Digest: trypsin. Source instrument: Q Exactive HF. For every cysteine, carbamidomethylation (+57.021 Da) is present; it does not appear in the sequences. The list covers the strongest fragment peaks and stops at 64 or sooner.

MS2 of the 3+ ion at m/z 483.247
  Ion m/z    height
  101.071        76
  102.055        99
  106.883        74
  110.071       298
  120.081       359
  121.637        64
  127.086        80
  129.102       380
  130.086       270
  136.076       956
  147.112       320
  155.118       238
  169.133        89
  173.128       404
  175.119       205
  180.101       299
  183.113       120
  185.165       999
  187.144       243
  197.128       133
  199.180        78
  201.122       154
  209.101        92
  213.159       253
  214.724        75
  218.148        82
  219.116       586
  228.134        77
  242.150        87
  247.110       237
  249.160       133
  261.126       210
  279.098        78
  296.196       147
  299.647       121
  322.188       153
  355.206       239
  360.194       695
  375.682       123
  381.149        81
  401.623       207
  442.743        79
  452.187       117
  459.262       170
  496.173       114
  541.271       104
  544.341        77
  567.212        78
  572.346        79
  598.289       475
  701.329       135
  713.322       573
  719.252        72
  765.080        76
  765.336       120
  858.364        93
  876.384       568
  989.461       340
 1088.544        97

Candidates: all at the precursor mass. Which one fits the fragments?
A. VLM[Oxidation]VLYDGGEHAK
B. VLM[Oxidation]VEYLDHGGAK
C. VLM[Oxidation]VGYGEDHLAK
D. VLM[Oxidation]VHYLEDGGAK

Best fit: A

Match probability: 99%
Matched peaks: imm. E (102.055) | imm. H (110.071) | y1-18 (129.102) | y1-17 (130.086) | imm. Y (136.076) | y1 (147.112) | a2 (185.165) | y2-17 (201.122) | HA internal (209.101) | b2 (213.159) | y2 (218.148) | M[Oxidation]V-28 internal (219.116) | M[Oxidation]V internal (247.110) | LM[Oxidation] internal (261.126) | YD internal (279.098) | b3-64 (296.196) | y6^2 (299.647) | y3 (355.206) | b3 (360.194) | GGEH internal (381.149) | b4 (459.262) | y5 (541.271) | b5 (572.346) | y6 (598.289) | y7 (713.322) | y8-18 (858.364) | y8 (876.384) | y9 (989.461) | y10 (1088.544)